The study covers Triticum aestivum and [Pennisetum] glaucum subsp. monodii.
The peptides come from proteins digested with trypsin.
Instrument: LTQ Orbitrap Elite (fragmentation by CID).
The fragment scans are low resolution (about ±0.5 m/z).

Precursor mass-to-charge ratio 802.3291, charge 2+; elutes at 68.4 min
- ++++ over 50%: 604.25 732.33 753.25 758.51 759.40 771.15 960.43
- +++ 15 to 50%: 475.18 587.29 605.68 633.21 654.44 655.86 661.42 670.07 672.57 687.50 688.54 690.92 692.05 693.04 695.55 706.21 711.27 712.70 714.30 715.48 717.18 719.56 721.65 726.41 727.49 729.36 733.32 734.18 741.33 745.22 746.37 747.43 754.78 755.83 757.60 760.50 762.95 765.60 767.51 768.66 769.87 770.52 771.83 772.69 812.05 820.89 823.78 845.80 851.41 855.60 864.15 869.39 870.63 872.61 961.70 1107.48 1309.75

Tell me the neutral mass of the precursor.
M = (m/z − 1.00728) × 2 = 1602.644 Da.

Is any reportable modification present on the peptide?
Yes, the peptide has oxidation on M5.

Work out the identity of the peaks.
y4 475.18, y5 +E 604.25, y6 +Q 732.33, y8 +DL 960.43, y9 +M(+15.99) 1107.48, y11 +AM 1309.75, b6 759.40, y6+i 733.32, b6+i 760.50

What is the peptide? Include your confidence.
YMAMM(+15.99)DLQEGNER, highly likely, 95%